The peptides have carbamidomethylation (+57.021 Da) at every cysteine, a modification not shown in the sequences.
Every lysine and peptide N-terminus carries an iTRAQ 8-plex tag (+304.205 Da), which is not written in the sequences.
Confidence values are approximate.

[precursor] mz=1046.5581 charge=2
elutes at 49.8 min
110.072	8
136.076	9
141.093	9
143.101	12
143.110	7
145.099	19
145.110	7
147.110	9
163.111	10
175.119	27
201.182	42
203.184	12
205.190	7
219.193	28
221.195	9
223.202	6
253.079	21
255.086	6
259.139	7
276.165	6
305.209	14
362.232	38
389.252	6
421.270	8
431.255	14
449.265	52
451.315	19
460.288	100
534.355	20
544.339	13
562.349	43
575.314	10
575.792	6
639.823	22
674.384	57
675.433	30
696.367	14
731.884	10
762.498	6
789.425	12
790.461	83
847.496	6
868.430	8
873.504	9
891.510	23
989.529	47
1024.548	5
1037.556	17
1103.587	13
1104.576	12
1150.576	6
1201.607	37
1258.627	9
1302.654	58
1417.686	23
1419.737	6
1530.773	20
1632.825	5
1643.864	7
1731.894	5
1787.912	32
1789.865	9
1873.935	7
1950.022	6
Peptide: GSILDTPDSIDVDALTR
Posterior probability: 99%
Other candidates: none in contention
PTMs: only the fixed ones
Elemental formula: C82[13C]7H150N23[15N]O33
Precursor error: +0.7 ppm
Intensity explained: 64%
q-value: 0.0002
Organism: Penaeus vannamei
Measured neutral mass: 2091.102 Da
Explained peaks:
* 460.288 = y4
* 790.461 = b5
* 1302.654 = y12
* 674.384 = y6
* 449.265 = b2
* 989.529 = y9
* 562.349 = b3
* 362.232 = b1
* 1201.607 = y11
* 675.433 = b4
* 175.119 = y1
* 891.510 = b6
* 1417.686 = y13
* 1530.773 = y14
* 534.355 = a3
* 1037.556 = precursor-H2O^2
* 431.255 = b2-H2O
* 544.339 = b3-H2O
* 1103.587 = b8
* 575.314 = y5
* 873.504 = b6-H2O
* 421.270 = a2
* 1643.864 = y15
* 259.139 = y2-NH3
* 389.252 = y3
* 276.165 = y2
* 1632.825 = b13

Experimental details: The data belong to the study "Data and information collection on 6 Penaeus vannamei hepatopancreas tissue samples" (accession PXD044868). The biological source of the sample is Penaeus vannamei. Conditions of this sample: material: hepatopancreas; treatment: white spot syndrome virus infection; time: 12 h post infection. The enzyme used for digestion was trypsin. Instrument | Q Exactive HF.